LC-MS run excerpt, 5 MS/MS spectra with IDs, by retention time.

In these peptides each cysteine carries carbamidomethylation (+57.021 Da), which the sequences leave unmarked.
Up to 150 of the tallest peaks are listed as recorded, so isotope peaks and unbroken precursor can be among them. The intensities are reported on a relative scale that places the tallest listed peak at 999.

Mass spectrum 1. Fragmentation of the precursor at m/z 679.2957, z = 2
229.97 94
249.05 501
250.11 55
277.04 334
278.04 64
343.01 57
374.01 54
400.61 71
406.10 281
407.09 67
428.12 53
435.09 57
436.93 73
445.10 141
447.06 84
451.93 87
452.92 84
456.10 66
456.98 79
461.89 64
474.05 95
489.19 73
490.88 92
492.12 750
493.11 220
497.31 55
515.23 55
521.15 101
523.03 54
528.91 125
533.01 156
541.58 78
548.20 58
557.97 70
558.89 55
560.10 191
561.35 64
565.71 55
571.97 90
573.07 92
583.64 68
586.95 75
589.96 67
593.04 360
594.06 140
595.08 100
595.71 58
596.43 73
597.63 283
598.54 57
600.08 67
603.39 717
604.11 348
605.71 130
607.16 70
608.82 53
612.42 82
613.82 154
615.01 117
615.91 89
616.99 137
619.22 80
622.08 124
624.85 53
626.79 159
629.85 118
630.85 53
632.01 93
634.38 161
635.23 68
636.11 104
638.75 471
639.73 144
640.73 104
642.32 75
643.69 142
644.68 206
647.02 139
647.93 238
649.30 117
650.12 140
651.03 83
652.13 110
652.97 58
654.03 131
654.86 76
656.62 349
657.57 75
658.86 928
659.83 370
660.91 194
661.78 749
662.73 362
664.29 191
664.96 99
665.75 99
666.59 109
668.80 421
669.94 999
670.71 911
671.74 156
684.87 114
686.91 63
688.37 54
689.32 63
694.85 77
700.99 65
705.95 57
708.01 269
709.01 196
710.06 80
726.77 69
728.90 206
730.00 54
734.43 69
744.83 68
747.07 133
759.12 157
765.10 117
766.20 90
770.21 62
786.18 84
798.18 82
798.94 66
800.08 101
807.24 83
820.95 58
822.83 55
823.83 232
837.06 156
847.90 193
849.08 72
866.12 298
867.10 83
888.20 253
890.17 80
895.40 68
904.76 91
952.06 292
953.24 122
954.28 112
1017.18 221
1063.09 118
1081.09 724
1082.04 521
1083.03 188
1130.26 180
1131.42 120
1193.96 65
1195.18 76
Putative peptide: YLEDEDTPTM(+15.99)K, secure
Explained peaks:
249.05  a2
277.04  b2
406.10  b3
407.09  b3 isotope
474.05  y4-H2O
492.12  y4
521.15  b4
593.04  y5
594.06  y5 isotope
632.01  b5-H2O
650.12  b5
669.94  parent-H2O^2
708.01  y6
747.07  b6-H2O
765.10  b6
837.06  y7
866.12  b7
867.10  b7 isotope
952.06  y8
953.24  y8 isotope
1081.09  y9
1082.04  y9 isotope

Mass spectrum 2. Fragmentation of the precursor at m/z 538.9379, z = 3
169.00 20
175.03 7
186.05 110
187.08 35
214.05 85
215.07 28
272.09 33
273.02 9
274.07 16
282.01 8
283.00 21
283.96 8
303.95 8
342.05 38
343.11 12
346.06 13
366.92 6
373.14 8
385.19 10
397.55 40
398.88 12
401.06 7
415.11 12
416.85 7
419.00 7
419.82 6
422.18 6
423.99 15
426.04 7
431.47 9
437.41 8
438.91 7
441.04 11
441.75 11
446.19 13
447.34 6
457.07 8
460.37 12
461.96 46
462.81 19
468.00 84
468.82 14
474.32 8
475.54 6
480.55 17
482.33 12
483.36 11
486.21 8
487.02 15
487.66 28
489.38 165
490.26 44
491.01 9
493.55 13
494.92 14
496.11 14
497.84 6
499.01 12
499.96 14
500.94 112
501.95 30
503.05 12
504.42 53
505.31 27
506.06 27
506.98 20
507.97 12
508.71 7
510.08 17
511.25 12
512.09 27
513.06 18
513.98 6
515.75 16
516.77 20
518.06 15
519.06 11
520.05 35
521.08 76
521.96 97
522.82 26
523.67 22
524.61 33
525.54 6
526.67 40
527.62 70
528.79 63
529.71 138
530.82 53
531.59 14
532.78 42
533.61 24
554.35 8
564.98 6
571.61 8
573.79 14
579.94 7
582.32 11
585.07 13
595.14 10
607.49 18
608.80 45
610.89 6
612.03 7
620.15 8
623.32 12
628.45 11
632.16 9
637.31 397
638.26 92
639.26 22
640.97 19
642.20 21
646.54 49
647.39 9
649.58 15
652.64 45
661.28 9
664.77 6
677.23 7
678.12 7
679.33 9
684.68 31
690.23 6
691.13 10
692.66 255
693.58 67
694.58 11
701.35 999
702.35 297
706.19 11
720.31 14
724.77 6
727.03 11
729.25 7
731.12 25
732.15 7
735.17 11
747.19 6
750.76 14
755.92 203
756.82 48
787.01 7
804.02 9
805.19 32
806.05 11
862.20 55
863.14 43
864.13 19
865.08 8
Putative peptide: NVQGSEGLFAVSGHGR, probable
Explained peaks:
186.05  a2
214.05  b2 or y2-H2O
468.00  y14^3
500.94  y10^2
608.80  y12^2
637.31  y13^2
692.66  b14^2 or y14-H2O^2
701.35  y14^2

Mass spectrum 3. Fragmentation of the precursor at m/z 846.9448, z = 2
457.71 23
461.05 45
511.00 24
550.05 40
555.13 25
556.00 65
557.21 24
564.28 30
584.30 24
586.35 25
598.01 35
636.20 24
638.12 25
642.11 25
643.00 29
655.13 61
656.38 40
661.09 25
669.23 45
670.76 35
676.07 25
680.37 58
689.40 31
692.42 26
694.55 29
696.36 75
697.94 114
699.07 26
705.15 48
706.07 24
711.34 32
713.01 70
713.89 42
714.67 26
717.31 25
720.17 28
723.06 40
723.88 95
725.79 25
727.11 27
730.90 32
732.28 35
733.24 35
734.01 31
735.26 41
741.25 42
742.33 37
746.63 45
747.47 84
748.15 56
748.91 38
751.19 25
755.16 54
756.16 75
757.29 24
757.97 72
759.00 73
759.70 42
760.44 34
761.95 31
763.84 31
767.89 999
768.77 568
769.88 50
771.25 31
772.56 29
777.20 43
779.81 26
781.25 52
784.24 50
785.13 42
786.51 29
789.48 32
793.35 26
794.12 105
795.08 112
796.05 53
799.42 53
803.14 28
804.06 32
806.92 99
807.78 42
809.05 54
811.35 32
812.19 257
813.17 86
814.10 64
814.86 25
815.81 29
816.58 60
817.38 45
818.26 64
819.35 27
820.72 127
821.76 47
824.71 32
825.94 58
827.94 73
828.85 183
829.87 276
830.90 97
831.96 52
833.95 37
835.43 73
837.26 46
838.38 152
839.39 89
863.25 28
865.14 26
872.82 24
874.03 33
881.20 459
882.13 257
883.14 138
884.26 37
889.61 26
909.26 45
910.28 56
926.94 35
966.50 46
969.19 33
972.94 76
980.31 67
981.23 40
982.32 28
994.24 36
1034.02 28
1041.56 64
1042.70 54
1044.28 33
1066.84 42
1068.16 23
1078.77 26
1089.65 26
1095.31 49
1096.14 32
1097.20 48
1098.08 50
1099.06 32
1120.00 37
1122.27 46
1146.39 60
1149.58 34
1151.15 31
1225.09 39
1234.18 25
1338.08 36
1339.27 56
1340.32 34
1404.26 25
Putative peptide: SAPVNEDVPPLLEAGGK, secure
Explained peaks:
696.36  b7-NH3
767.89  y15^2
812.19  b8
813.17  b8 isotope
881.20  y9
882.13  y9 isotope

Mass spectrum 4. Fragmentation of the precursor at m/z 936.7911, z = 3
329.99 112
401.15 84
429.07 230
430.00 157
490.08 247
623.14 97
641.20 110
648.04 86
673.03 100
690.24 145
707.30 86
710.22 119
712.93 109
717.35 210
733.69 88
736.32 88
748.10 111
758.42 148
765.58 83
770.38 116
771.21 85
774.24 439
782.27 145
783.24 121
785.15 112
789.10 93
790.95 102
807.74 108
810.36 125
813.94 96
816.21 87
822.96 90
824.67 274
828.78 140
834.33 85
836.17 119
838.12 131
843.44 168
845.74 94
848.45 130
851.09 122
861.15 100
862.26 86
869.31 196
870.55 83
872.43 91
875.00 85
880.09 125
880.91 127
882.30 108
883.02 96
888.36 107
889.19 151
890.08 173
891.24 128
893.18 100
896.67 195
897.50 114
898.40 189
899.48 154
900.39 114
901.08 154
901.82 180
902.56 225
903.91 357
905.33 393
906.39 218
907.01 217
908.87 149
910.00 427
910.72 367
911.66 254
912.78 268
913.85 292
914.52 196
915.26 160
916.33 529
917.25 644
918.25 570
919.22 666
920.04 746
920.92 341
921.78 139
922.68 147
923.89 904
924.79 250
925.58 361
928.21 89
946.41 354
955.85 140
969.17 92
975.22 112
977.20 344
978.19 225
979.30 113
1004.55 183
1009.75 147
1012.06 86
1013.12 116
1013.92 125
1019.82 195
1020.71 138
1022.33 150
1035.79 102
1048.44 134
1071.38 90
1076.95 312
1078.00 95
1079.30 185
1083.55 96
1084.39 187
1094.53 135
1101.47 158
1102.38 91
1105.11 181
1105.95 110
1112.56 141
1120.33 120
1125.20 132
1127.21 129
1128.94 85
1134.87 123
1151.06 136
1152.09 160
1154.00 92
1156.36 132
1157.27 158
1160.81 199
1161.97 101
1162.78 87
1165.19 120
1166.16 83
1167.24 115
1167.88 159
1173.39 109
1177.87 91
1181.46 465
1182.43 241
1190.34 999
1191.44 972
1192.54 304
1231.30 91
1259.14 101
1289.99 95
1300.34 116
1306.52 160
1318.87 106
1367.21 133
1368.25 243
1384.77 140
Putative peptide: DVDVPEDFPFTLQDNVGETTVTLTR, secure
Explained peaks:
329.99  b3
429.07  b4
490.08  y4
690.24  y6
717.35  y13^2
916.33  b16^2
917.25  b8
920.04  y8
920.92  y8 isotope
946.41  y17^2
977.20  y9
978.19  y9 isotope
1019.82  y18^2
1190.34  y11 or y21^2

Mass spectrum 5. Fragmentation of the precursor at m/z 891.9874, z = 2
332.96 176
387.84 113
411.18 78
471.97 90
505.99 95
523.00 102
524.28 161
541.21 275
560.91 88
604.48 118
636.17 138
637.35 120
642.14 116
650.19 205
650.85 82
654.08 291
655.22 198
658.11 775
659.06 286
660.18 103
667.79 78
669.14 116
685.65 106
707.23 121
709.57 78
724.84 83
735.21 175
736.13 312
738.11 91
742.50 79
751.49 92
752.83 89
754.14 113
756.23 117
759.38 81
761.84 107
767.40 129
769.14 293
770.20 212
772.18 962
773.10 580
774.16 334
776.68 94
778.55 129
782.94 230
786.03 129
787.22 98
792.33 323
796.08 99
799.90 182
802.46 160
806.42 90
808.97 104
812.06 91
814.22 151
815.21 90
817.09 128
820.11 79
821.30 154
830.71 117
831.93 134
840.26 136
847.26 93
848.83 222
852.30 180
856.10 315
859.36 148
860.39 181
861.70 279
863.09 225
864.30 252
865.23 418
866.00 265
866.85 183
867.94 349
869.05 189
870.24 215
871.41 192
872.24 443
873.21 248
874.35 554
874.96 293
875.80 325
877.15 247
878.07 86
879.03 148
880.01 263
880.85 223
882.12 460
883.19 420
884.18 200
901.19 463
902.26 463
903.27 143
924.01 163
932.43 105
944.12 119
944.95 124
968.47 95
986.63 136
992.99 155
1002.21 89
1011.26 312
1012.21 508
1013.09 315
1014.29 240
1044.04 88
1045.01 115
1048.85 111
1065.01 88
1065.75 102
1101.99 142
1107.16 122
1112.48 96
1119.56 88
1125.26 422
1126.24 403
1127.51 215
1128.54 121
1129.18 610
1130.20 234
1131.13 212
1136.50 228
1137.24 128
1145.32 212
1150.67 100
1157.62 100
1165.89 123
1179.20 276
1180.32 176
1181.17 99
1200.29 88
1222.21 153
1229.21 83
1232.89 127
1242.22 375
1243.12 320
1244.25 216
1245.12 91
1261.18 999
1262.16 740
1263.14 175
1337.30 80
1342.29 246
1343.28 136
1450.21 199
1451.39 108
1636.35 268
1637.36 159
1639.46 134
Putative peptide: SLIQVLDLENPDLWK, secure
Explained peaks:
332.96  y2
523.00  b5-H2O
541.21  b5
560.91  y4
636.17  b6-H2O
654.08  b6
658.11  y5
659.06  y5 isotope
769.14  b7
772.18  y6
773.10  y6 isotope
864.30  b8-H2O
882.12  b8
901.19  y7
1011.26  b9
1125.26  b10
1129.18  y9
1130.20  y9 isotope
1242.22  y10
1243.12  y10 isotope
1337.30  b12

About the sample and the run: Enzyme used for proteolysis: trypsin. Fragmentation was done with CID. The fragment scans are low resolution (about ±0.5 m/z).